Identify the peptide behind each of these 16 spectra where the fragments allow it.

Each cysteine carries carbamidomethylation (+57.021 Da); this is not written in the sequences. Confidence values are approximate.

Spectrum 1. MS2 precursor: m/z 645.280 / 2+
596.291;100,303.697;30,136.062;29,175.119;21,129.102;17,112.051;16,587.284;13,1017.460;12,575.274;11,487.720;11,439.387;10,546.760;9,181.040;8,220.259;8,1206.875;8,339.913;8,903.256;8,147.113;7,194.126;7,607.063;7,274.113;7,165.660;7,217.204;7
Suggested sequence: none found

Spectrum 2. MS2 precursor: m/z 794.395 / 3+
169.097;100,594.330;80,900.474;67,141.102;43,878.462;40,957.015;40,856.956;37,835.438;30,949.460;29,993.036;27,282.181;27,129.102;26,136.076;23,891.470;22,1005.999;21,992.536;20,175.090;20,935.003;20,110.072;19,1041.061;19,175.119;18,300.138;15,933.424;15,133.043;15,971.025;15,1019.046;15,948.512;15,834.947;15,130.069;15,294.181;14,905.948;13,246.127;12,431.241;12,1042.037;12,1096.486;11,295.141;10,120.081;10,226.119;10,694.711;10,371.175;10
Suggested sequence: no confident match

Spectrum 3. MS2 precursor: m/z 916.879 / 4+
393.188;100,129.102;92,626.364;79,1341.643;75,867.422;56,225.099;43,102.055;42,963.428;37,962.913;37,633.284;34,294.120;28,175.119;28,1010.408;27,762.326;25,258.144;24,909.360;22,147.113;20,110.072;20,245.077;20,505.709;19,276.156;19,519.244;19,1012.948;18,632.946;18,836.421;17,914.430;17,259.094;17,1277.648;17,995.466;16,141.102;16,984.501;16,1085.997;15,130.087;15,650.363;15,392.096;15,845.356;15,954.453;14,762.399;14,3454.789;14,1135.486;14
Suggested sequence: unassigned

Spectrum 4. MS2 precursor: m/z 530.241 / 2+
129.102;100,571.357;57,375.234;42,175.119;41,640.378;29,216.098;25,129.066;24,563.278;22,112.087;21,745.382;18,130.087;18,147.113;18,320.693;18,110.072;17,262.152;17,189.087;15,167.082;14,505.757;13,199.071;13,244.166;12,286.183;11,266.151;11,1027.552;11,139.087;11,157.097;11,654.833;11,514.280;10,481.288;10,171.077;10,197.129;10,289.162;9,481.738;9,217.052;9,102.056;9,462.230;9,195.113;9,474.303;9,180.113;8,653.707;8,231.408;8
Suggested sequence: unidentified

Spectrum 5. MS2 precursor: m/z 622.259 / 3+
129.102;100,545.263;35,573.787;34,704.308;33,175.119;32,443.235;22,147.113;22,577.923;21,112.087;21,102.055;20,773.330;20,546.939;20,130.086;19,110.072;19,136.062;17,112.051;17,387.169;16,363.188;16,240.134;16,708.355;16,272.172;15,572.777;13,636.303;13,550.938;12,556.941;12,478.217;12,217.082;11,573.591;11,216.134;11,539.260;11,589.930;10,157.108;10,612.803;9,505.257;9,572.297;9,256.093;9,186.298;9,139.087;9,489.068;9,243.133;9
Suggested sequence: unknown

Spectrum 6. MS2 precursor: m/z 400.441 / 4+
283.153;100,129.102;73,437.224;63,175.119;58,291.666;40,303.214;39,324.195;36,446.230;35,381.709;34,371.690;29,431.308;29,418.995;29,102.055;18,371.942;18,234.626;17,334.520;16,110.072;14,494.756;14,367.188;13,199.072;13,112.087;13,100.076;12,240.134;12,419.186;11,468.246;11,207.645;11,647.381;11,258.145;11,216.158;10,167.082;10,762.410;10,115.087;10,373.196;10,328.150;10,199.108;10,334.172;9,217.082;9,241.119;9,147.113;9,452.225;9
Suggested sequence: KESVS(+79.97)PEDSEKKR
Certainty: likely
Alternatives: KES(+79.97)VSPEDSEKKR - unlikely
Taxon: Homo sapiens
Ion assignments, assuming the first: y7-H2O++ at 437.224; y1 at 175.119; y2 at 303.214; y5++ at 324.195; y7++ at 446.230; y6++ at 381.709; y3 at 431.308; imm(E) at 102.055; y8++ at 494.756; internal-ES-H2O at 199.072; imm(R-NH3) at 112.087; b2-H2O at 240.134; y3-NH3++ at 207.645; y5 at 647.381; b2 at 258.145; y3++ at 216.158; y6 at 762.410; y6-NH3++ at 373.196; b3-NH3 at 328.150; internal-ES at 217.082; b2-NH3 at 241.119

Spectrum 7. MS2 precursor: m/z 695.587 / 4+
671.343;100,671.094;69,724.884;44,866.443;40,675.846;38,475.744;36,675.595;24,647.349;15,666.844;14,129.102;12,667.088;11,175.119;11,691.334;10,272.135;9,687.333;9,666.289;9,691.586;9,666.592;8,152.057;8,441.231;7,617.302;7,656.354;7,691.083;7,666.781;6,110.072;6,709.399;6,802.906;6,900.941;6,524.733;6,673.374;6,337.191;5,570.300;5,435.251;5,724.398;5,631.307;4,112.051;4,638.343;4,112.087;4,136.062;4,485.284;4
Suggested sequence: no reliable match

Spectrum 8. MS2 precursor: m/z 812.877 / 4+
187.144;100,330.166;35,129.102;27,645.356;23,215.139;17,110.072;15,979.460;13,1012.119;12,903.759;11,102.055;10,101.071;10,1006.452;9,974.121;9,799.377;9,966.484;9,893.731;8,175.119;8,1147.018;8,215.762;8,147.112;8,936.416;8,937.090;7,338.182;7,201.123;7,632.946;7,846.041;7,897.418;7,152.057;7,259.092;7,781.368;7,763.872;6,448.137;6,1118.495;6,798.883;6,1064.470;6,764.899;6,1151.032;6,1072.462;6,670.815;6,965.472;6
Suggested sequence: unknown

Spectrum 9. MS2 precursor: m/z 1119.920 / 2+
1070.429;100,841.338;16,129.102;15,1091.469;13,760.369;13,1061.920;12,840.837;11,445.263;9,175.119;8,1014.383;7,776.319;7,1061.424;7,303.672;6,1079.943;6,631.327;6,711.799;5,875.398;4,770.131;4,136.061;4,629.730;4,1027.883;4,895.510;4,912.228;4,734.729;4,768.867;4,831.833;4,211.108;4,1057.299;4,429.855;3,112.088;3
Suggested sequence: not identified

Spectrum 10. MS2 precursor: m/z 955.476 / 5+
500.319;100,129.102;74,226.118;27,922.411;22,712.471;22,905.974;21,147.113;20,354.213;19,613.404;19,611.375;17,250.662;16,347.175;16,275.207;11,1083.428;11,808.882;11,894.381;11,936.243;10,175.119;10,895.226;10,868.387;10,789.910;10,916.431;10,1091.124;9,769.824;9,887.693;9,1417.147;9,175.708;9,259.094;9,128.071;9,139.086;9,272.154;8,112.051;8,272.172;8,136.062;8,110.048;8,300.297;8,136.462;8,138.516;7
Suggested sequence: not identified

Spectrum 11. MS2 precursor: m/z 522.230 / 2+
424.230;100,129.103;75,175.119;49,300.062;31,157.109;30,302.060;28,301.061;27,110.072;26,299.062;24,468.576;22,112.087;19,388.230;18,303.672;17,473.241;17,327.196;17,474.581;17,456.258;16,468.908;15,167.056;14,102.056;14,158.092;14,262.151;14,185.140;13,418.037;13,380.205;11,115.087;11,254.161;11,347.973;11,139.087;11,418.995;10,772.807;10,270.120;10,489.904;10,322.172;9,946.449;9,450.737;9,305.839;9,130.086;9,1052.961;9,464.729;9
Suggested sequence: none found

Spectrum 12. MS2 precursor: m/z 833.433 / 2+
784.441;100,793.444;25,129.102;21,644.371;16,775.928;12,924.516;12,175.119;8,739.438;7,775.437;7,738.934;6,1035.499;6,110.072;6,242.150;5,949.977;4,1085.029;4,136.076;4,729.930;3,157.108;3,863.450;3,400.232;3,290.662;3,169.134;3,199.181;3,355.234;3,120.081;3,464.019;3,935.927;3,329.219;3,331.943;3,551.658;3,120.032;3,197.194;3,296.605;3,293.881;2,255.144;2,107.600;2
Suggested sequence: not identified

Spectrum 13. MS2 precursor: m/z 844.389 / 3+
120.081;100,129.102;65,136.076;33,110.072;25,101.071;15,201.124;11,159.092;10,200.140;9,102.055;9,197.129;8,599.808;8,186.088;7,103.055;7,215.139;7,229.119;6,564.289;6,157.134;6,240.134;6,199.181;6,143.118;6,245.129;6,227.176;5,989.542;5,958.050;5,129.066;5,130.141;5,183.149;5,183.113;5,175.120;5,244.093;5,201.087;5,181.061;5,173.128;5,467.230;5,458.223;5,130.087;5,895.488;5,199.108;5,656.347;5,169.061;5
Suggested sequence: not identified

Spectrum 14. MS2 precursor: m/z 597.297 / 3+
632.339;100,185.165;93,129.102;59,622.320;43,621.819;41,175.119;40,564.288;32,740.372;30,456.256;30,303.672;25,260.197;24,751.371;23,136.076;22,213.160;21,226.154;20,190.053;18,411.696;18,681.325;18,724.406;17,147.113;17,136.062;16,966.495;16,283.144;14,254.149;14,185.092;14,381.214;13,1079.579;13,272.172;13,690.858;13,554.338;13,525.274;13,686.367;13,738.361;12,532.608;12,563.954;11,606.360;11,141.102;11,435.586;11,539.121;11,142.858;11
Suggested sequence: unknown

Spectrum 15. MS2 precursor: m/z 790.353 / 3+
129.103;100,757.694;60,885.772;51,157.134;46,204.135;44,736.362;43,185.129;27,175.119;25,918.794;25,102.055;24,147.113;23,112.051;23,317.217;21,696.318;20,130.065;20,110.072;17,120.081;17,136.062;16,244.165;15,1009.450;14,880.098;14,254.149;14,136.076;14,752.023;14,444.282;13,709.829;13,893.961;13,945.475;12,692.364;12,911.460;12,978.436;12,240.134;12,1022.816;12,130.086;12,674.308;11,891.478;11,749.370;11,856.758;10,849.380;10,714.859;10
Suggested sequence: not identified

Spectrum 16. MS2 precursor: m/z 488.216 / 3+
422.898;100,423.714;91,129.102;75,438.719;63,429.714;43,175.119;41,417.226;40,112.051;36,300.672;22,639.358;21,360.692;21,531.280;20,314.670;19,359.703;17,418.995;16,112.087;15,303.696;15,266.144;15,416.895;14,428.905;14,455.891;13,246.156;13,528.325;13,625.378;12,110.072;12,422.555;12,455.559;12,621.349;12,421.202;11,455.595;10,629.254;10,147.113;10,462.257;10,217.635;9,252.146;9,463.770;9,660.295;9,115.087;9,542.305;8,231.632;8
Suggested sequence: no reliable match

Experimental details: The sample is from Homo sapiens. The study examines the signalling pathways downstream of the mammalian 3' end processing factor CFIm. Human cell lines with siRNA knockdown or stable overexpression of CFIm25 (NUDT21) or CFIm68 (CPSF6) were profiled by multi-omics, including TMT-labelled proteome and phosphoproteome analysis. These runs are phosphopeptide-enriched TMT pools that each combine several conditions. Urea lysis, reduction and alkylation, Lys-C/trypsin digestion, C18 desalting, TMT 6-plex labelling, IMAC phosphopeptide enrichment; nano-LC C18 90 min gradient, Q Exactive HF, top-10 data-dependent acquisition. Note that the instrument was Q Exactive HF.